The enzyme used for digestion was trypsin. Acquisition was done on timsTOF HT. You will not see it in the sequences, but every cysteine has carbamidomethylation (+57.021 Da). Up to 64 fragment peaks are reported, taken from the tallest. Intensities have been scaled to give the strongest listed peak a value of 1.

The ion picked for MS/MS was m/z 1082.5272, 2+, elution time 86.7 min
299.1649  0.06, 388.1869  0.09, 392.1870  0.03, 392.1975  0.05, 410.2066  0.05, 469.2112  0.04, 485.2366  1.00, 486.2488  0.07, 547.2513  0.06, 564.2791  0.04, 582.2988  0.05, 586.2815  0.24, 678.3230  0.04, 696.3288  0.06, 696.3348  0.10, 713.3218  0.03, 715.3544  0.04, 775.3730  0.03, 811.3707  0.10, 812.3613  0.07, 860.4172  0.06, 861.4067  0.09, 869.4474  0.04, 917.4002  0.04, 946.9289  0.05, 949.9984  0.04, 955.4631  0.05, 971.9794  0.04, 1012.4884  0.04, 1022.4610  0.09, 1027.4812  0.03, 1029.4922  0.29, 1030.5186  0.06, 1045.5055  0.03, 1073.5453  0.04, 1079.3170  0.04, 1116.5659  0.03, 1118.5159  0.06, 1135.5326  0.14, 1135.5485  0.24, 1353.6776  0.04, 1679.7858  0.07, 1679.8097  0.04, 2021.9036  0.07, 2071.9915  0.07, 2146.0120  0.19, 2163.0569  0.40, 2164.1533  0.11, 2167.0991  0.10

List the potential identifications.
TYGFLNDPNLPAFQTPPSQG, 99%

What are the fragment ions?
388.19 (y4); 410.21 (internal PPSQ); 469.21 (b4); 485.24 (y5); 564.28 (b5-18); 582.30 (b5); 586.28 (y6); 678.32 (b6-18); 696.33 (y7-18); 696.33 (b6); 811.37 (b7); 861.41 (y8); 1012.49 (y10-17); 1022.46 (b9); 1029.49 (y10); 1118.52 (b10-17); 1135.55 (b10); 1353.68 (y13); 1679.81 (b15); 2071.99 (b19-17)

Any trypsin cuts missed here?
No missed cleavages.

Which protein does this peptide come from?
Capsid and scaffold protein (A0A6M4B771, Pseudomonas phage), residues 207 to 226.

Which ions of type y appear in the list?
y4, y5, y6, y8, y10 and y13.